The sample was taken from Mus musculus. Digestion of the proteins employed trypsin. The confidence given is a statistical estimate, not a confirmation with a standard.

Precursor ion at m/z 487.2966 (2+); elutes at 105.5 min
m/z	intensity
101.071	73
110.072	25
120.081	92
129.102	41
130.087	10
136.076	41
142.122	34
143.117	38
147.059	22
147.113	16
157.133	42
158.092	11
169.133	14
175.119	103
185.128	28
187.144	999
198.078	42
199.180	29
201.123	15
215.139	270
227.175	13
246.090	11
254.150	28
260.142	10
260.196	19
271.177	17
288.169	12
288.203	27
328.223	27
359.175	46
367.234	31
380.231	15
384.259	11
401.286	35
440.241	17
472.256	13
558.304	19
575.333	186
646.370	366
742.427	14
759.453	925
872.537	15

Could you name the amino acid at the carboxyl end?
That is arginine (R).

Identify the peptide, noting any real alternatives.
TILAC(pam)ILR
Estimated confidence: probable, 90%

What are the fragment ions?
y1: 175.119
y2: 288.203
y3: 401.286
y4: 575.333
y4^2: 288.169
y5: 646.370
y6: 759.453
y6^2: 380.231
y7: 872.537
b2: 215.139
b3: 328.223
y1-17: 158.092
y2-17: 271.177
y3-17: 384.259
y4-17: 558.304
y6-17: 742.427
a2: 187.144
int LA-28: 157.133
int LA: 185.128
int IL-28: 199.180
int IL: 227.175
int AC(pam): 246.090
int LAC(pam): 359.175
int ILAC(pam): 472.256

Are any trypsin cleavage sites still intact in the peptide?
Missed sites: 0.

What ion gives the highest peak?
You are looking at a2 at m/z 187.144, which corresponds to the first 2 residues (TI), charge 1+, minus CO.

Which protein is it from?
Cytochrome P450 4V2 (Cyp4v2, Q9DBW0), residues 479 to 486 (other genes whose proteins hold it: 2).